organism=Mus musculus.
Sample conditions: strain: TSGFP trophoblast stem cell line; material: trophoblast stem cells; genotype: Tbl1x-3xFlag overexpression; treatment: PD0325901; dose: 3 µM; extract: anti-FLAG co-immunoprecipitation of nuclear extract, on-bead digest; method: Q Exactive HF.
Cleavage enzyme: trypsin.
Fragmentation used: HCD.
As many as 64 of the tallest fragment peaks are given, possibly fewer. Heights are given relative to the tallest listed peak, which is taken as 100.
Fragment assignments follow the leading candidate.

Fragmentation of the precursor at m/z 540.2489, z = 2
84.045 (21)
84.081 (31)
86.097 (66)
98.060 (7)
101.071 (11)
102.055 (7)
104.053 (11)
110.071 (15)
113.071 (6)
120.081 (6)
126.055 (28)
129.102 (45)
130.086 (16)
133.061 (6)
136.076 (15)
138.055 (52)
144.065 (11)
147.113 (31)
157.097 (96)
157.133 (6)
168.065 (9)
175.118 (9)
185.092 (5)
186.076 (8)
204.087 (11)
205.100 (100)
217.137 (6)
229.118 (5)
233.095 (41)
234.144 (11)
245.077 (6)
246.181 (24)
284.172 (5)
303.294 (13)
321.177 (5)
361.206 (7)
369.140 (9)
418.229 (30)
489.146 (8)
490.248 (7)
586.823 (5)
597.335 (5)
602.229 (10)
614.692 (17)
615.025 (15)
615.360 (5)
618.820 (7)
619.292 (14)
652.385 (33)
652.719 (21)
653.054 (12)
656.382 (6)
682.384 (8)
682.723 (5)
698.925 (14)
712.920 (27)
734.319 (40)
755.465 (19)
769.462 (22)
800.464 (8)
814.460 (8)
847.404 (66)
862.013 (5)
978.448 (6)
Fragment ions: 147.113: y1 +K, 246.181: y2 +V, 361.206: y3 +D, 490.248: y4 +E, 619.292: y5 +E, 734.319: y6 +D, 847.404: y7 +L, 978.448: y8 +M, 233.095: b2 +TM, 129.102: y1-H2O, 130.086: y1-NH3, 205.100: a2, 489.146: internal-DEED, 84.045: Imm-E-H2O, 84.081: Imm-K-NH3, 86.097: Imm-L/I, 102.055: Imm-E, 104.053: Imm-M
Best hit: TMLDEEDVK
Confidence in the match: 99%
Chemical formula: C44H74N10O19S; Intensity explained: 46%; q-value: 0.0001; Species: Mus musculus; Residues the ladder does not order: none